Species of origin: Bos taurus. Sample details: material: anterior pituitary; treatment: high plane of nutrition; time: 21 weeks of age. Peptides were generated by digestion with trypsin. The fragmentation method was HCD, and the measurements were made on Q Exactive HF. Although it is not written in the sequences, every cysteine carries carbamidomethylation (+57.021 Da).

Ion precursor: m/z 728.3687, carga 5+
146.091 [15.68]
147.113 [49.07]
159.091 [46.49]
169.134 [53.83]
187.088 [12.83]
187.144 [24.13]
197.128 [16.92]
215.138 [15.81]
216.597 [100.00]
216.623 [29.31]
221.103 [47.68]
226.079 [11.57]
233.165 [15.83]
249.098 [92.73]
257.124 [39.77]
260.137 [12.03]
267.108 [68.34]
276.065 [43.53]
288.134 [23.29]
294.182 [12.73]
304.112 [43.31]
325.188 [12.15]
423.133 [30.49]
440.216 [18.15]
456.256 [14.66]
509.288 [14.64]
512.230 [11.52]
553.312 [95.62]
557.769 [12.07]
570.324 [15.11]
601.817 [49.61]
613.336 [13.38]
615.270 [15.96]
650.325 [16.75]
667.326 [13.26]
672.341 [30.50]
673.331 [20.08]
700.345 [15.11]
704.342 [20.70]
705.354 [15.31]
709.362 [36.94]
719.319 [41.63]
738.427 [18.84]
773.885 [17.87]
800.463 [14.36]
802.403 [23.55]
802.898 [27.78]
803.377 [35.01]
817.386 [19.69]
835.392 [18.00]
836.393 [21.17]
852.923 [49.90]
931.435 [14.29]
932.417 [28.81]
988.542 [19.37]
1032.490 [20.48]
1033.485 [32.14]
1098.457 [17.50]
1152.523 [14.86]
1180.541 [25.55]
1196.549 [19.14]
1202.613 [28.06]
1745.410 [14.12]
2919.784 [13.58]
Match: GAQPVQDVQLHVFDANTLTWSQPETHGKPPSPR
P(correct): 90%
Other possibilities: none in contention
Mods: none
Theoretical neutral mass: 3636.8073 Da
Matched intensity: 25%
Protein: Rab9 effector protein with kelch motifs (RABEPK, Q5EA50)
Residues: 161-193
Taxon: Bos taurus
Measured neutral mass: 3636.807 Da
Fragment ions: y5 at 553.31 | y15++ at 852.92 | y11++ at 601.82 | imm. W at 159.09 | b3 at 257.12 | y13++ at 709.36 | y14++ isotope at 802.90 | y14++ at 802.40 | y7 at 738.43 | int. PVQD at 440.22 | int. PETHGK at 650.33 | y4 at 456.26 | int. QPV at 325.19